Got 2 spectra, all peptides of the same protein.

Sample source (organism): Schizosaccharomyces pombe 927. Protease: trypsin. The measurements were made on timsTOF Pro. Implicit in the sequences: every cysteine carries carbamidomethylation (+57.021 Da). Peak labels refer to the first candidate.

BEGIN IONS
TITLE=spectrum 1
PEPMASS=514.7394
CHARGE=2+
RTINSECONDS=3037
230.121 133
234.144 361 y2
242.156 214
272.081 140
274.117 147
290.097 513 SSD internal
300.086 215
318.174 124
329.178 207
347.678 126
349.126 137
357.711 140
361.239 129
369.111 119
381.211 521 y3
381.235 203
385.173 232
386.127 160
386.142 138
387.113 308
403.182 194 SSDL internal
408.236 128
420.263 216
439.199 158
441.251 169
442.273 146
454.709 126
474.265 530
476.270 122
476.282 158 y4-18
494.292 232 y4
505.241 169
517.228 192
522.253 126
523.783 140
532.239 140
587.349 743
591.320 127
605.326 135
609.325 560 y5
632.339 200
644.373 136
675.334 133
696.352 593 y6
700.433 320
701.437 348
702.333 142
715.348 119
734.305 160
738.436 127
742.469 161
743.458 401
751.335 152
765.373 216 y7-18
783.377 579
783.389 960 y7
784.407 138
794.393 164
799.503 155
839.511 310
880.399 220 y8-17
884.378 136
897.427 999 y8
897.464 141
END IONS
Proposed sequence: MNSSDLFSK
Posterior probability: 0.99

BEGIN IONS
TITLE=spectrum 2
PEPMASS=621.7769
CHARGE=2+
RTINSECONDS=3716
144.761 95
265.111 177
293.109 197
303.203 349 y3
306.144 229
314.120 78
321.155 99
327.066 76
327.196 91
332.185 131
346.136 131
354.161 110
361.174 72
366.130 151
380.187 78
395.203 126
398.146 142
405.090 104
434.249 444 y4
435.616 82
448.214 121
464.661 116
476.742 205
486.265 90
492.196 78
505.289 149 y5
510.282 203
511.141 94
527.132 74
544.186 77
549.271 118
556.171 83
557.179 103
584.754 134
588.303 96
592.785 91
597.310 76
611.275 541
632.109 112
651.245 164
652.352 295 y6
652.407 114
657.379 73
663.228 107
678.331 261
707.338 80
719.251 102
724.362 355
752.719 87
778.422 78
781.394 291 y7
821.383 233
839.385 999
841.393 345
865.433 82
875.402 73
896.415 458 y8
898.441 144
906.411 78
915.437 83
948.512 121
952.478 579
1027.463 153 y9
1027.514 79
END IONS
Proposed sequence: TNMDEFAMGVK
Posterior probability: 0.99

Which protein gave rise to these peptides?
Glutamyl-tRNA(Gln) amidotransferase subunit A, mitochondrial (SPBC646.03, O94509).

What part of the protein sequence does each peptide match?
TNMDEFAMGVK (107-117), MNSSDLFSK (358-366).

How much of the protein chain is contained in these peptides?
20 out of 471 residues (4%).